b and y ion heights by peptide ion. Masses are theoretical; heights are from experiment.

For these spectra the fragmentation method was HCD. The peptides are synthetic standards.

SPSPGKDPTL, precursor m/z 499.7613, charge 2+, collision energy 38
132.102 18 y(1)
185.092 100 b(2)
233.150 12 y(2)
272.124 22 b(3)
330.202 32 y(3)
364.203 31 y(7)^2+
383.690 1 b(8)^2+
407.719 2 y(8)^2+
426.198 2 b(5)
445.229 10 y(4)
554.293 1 b(6)
573.324 7 y(5)
630.346 17 y(6)
669.320 7 b(7)
727.398 54 y(7)
814.430 14 y(8)
867.421 2 b(9)

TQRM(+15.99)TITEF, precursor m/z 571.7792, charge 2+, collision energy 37
166.086 100 y(1)
230.114 14 b(2)
267.129 6 b(4)^2+
317.652 18 b(5)^2+
386.215 18 b(3)
396.177 3 y(3)
424.718 6 b(7)^2+
533.250 20 b(4)
634.298 73 b(5)
747.382 38 b(6)
848.429 22 b(7)
977.472 14 b(8)

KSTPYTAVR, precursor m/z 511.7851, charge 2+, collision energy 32
175.119 8 y(1)
216.134 6 b(2)
317.182 9 b(3)
345.224 2 y(3)
353.698 9 y(6)^2+
404.222 8 y(7)^2+
446.272 9 y(4)
609.336 11 y(5)
706.388 100 y(6)
807.436 36 y(7)
894.468 71 y(8)

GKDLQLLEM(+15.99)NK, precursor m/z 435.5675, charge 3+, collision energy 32
147.113 11 y(1)
186.124 19 b(2)
261.156 37 y(2)
271.650 9 b(5)^2+
301.151 29 b(3)
325.663 10 y(5)^2+
408.191 41 y(3)
414.235 42 b(4)
537.234 100 y(4)
542.293 36 b(5)
650.318 73 y(5)
655.377 33 b(6)
763.402 18 y(6)